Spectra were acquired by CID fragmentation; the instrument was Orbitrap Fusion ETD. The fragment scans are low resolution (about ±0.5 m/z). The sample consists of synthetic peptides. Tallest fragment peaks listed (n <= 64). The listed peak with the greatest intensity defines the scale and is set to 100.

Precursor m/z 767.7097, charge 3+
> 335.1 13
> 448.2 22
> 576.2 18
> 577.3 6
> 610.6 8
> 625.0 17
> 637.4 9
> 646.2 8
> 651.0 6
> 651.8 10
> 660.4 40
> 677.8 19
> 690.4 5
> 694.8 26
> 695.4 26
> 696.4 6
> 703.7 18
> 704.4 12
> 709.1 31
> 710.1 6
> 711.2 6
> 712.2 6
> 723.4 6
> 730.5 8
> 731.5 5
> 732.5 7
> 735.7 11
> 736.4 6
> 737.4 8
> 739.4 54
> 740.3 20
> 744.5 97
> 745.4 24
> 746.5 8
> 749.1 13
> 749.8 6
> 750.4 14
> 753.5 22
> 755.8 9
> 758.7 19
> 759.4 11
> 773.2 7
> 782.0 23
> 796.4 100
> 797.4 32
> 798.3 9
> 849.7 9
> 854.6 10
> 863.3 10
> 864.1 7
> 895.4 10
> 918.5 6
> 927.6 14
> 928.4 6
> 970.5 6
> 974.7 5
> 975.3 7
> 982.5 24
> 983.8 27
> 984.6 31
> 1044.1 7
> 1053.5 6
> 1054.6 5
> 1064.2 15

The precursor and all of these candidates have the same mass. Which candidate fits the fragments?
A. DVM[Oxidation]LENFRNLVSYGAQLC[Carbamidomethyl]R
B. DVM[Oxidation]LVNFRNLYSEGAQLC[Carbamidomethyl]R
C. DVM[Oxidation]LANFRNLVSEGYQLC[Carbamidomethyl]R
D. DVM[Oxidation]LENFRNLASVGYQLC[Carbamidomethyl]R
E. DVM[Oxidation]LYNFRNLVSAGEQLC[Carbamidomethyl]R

DVM[Oxidation]LENFRNLASVGYQLC[Carbamidomethyl]R, candidate D.

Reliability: firm, 99%
Labelled peaks:
- 335.1: y2
- 448.2: y3
- 576.2: y4 or a5
- 625.0: b10²⁺
- 660.4: b11²⁺
- 703.7: b12²⁺
- 739.4: y5
- 740.3: y5+i
- 744.5: b13-H2O²⁺
- 753.5: b13²⁺
- 782.0: b14²⁺
- 796.4: y6
- 797.4: y6+i
- 849.7: y14²⁺
- 854.6: b15-H2O²⁺
- 863.3: b15²⁺
- 895.4: y7
- 918.5: b16-H2O²⁺
- 927.6: b16²⁺
- 970.5: y16²⁺
- 982.5: y8
- 1044.1: y17²⁺
- 1053.5: y9
- 1054.6: y9+i
- 1064.2: b18²⁺